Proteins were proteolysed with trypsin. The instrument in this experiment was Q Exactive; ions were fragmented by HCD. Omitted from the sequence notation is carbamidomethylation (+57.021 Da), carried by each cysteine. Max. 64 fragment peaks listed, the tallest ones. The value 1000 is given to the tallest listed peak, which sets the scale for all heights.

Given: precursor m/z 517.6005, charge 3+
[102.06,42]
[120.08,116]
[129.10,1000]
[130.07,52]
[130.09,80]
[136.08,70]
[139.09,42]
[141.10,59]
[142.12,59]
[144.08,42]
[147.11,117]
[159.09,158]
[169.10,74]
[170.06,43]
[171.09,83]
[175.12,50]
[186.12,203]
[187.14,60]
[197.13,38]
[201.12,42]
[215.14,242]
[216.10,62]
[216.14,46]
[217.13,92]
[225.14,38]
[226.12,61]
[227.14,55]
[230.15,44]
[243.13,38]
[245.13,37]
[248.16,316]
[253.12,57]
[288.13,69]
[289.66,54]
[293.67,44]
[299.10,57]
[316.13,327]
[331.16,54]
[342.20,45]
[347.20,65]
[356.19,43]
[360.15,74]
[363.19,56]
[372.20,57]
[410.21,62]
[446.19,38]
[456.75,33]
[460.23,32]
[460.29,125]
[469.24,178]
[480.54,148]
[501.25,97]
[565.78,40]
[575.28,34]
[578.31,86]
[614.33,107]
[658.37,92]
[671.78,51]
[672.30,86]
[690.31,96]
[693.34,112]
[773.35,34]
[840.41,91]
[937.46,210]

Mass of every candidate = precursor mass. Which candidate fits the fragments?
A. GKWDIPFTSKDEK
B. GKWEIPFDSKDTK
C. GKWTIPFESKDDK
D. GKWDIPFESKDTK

Select B (GKWEIPFDSKDTK).

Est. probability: 0.99
Interpreted peaks: 129.10 = y1-H2O+ | 248.16 = y2+ | 937.46 = y8+ | 186.12 = b2+ | 469.24 = y8++ | 159.09 = Imm-W | 147.11 = y1+ | 120.08 = Imm-F | 693.34 = y6+ | 614.33 = b5+ | 501.25 = b4+ | 690.31 = PFDSKD internal | 840.41 = y7+ | 578.31 = y5+ | 130.09 = y1-NH3+ | 169.10 = b2-NH3+ | 360.15 = PFD internal | 372.20 = b3+ | 363.19 = y3+ | 331.16 = DSK internal | 289.66 = y5++ | 230.15 = y2-H2O+ | 356.19 = b6++ | 102.06 = Imm-E | 446.19 = DSKD internal | 575.28 = PFDSK internal | 460.23 = y8-H2O++